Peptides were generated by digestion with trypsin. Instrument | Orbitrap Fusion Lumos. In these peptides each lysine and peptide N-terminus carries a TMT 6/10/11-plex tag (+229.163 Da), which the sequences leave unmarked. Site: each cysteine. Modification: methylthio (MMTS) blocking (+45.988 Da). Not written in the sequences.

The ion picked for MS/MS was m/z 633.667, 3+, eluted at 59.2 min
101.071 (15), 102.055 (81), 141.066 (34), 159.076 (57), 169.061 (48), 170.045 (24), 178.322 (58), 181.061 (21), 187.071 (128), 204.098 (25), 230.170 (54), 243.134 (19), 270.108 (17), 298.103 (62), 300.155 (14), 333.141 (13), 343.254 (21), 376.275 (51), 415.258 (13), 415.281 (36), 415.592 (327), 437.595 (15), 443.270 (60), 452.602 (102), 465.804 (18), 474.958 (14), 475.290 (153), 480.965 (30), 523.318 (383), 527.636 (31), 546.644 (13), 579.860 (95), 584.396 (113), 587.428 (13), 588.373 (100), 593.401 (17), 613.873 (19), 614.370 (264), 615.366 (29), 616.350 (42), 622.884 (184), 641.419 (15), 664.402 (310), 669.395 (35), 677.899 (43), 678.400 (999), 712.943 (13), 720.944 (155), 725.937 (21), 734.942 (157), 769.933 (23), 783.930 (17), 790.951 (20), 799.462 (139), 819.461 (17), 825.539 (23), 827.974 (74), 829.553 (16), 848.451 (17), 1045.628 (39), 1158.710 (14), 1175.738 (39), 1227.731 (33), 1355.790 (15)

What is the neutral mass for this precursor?
Subtract 1.00728 from the m/z and multiply the result by 3: 1897.979 Da.

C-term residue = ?
E, glutamate.

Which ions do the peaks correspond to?
333.141 -> y3 +QGE, 587.428 -> b1 +K, 829.553 -> b3 +LE, 415.281 -> b3++, 465.804 -> b4++ +T, 1045.628 -> b5 +D, 523.318 -> b5++, 1158.710 -> b6 +I, 579.860 -> b6++, 783.930 -> b9++ +S[+79.9663]QI, 187.071 -> y2-H2O, 1227.731 -> b7-H3PO4, 614.370 -> b7-H3PO4++, 1355.790 -> b8-H3PO4, 678.400 -> b8-H3PO4++, 734.942 -> b9-H3PO4++, 243.134 -> LE internal, 101.071 -> Q immonium, 102.055 -> E immonium, 230.170 -> whole tag

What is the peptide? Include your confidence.
KLETDIS[+79.9663]QIQGE
Confidence in the match: 0.99

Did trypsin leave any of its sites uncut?
1 altogether: after K1.

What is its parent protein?
Myosin-2 (Myh2, G3UW82), residues 1736 to 1747 (shared; other genes: 2).

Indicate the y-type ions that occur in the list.
y3.

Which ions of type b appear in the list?
b1, b3, b4, b5, b6 and b9.